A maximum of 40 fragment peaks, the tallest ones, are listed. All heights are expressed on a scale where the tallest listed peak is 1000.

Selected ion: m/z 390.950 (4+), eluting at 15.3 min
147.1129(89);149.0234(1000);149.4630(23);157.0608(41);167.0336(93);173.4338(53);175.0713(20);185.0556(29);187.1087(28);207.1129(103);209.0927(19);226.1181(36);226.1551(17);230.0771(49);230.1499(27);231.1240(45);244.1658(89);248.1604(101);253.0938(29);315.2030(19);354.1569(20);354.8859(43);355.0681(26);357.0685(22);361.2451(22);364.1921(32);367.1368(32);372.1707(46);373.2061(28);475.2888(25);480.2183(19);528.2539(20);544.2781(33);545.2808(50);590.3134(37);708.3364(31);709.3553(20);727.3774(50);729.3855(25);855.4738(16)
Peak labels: 147.1129 = y1 | 185.0556 = b2-NH3 | 230.1499 = y2-H2O | 248.1604 = y2 | 361.2451 = y3 | 364.1921 = y6++ | 475.2888 = y4 | 590.3134 = y5 | 709.3553 = y6-H2O | 727.3774 = y6 | 855.4738 = y7
Leading candidate: NSDNKFKHDNLTK [very high, 99%]
Modified residues: none | Formula: C66H105N21O23 | Explained intensity: 18% | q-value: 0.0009 | Neutral mass: 1559.771 Da | Residues the ladder does not order: N1-F6

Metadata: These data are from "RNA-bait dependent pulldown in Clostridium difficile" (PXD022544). The sample under study is from Clostridioides difficile 630. The protease here was trypsin. Instrument: Orbitrap Fusion; fragmentation: HCD.